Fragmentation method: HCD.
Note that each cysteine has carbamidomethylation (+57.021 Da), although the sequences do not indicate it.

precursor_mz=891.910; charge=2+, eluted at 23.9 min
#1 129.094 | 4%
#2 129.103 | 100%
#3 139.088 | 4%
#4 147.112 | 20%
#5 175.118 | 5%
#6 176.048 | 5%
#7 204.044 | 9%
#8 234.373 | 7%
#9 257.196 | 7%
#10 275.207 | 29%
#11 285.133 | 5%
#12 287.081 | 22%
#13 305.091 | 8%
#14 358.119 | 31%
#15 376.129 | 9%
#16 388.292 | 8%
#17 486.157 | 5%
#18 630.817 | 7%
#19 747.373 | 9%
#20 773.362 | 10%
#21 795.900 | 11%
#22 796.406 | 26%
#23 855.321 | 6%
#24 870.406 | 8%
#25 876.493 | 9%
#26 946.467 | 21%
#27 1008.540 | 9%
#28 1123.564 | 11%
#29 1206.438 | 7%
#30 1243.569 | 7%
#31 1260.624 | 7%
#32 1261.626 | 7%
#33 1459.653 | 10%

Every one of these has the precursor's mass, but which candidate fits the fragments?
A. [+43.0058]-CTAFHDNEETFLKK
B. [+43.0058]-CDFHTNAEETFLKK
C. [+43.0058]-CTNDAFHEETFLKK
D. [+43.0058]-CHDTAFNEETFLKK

A fits best.

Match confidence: 99%
Ions assigned: y_1-H2O 129.103, y_1 147.112, a_1 176.048, b_1 204.044, y_2-H2O 257.196, y_2 275.207, FH internal 285.133, b_2-H2O 287.081, b_2 305.091, b_3-H2O 358.119, b_3 376.129, y_3 388.292, y_10++ 630.817, y_8 1008.540, y_9 1123.564, y_10 1260.624, y_10 isotope 1261.626